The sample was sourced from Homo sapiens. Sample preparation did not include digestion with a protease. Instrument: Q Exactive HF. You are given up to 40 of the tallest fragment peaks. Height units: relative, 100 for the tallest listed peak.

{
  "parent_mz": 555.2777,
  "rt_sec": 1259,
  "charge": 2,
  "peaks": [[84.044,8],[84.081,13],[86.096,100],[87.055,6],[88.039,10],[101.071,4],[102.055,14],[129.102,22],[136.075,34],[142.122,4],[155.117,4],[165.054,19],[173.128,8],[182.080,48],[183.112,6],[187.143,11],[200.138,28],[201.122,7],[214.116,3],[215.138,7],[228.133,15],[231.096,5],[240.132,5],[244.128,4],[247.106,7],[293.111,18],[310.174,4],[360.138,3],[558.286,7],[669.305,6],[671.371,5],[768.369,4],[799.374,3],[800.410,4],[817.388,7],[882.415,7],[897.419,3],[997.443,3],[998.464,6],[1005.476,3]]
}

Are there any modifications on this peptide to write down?
No, there is none to report.

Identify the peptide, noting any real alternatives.
NLNVTEEKY, 0.99

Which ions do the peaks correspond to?
* 86.096 = immonium L/I
* 182.080 = y1
* 136.075 = immonium Y
* 200.138 = a2
* 228.133 = b2
* 102.055 = immonium E
* 84.081 = immonium K-17
* 84.044 = immonium E-18
* 173.128 = internal VT-28
* 882.415 = y7
* 201.122 = internal VT
* 183.112 = internal VT-18
* 87.055 = a1
* 669.305 = y5
* 231.096 = internal TE
* 310.174 = y2
* 768.369 = y6
* 360.138 = internal TEE
* 214.116 = internal NV